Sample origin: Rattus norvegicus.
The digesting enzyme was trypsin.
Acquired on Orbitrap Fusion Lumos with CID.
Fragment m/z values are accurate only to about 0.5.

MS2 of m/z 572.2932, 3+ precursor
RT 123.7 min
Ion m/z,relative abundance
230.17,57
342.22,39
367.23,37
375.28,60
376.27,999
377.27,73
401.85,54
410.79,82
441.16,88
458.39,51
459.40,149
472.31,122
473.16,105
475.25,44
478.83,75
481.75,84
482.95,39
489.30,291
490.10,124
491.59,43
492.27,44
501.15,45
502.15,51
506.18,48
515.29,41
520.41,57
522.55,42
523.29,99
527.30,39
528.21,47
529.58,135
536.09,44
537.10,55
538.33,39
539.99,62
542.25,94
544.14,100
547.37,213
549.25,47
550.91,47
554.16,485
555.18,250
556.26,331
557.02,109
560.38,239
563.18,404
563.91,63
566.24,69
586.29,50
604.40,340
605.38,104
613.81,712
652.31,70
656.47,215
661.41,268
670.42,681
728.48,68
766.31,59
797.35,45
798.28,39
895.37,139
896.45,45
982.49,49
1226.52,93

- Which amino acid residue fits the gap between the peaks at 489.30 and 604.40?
  The gap equals 115.10 and corresponds to aspartate (D), which has a residue mass of 115.03.

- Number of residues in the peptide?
  Its length is 13 residues.

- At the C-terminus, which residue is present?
  Lysine (K)

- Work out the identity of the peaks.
  367.23  y4²⁺
376.27  y1
377.27  y1+i
410.79  y5²⁺
472.31  y2-NH3
475.25  y6²⁺
489.30  y2
490.10  y2+i
547.37  b10-H2O²⁺
556.26  b10²⁺
586.29  y3-H2O
604.40  y3
605.38  y3+i
613.81  b11²⁺
661.41  b12-H2O²⁺
670.42  b12²⁺
766.31  b7
895.37  b8
896.45  b8+i
982.49  b9
1226.52  b11

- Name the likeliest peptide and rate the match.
  SDILHEAESEDLK(tmt) (firm)

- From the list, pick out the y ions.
  y1, y2, y3, y4, y5 and y6.

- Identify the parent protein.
  Enoyl-CoA hydratase domain-containing protein 3, mitochondrial (Echdc3, Q3MIE0), residues 80 to 92.